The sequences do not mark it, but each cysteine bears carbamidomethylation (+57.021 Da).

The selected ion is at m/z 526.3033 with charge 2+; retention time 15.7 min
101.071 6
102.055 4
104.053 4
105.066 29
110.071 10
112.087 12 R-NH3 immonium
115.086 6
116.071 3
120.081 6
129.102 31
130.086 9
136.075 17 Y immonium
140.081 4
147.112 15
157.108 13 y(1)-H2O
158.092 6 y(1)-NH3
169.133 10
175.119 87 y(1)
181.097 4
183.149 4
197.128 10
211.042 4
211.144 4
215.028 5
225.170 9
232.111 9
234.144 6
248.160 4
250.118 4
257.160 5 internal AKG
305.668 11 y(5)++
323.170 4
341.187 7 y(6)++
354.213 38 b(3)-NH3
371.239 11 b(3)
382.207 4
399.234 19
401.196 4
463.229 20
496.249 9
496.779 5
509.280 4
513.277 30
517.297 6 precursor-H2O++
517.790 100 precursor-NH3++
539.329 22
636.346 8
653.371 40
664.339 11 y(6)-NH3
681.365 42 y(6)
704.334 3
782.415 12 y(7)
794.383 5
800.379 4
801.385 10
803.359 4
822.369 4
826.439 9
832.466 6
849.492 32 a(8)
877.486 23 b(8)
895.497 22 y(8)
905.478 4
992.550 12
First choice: RLTAKGYSR (confidence 0.99)
PTMs: none
Formula: C45H78N16O13
Theoretical neutral mass: 1050.5934 Da
Precursor mass error: -1.3 ppm
Bonds covered: 5 of 8
Source protein: Uncharacterized protein LOC116302490 isoform X2 (LOC116302490, A0A6P8IM15)
Location: 354-362

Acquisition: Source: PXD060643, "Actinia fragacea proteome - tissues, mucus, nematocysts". The sample is from Actinia fragacea. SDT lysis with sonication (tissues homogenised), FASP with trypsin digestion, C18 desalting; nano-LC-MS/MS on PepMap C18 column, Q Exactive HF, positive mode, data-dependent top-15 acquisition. Recorded for this sample: material: nematocysts; extract: SDT buffer protein extract, trypsin digest. Digestion: trypsin. The instrument used was Q Exactive HF.